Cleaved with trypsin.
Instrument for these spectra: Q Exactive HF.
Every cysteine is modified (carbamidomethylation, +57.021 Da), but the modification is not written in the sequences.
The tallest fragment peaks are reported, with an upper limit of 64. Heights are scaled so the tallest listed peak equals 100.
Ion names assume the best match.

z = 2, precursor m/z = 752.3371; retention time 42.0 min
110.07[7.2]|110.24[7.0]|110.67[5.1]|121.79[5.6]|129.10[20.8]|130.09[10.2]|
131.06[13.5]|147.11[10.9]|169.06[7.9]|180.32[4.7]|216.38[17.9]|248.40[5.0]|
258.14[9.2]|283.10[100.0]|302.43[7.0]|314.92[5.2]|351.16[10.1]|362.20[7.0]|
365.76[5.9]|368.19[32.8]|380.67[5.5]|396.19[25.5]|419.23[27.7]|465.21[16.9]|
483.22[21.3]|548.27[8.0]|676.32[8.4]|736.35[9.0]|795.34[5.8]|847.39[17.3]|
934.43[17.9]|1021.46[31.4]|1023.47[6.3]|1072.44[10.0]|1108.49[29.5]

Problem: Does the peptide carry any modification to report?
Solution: Yes, it is modified: cyclisation to pyroglutamate on the N-terminus.

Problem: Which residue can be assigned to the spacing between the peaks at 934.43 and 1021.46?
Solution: Gap of 87.03 observed, consistent with residue mass 87.03 for serine (S).

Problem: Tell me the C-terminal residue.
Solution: Residue: lysine (K).

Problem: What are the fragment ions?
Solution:
m/z 129.10: y1-H2O
m/z 130.09: y1-NH3
m/z 147.11: y1
m/z 169.06: b2
m/z 258.14: y2-NH3
m/z 283.10: b3
m/z 362.20: y3
m/z 368.19: a4
m/z 396.19: b4
m/z 419.23: y4
m/z 465.21: b5-H2O
m/z 483.22: b5
m/z 548.27: y5
m/z 676.32: y6
m/z 847.39: y8
m/z 934.43: y9
m/z 1021.46: y10
m/z 1108.49: y11

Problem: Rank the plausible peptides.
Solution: (-17.03)-QGNLSSSGNQEGSQK (prob. 99%)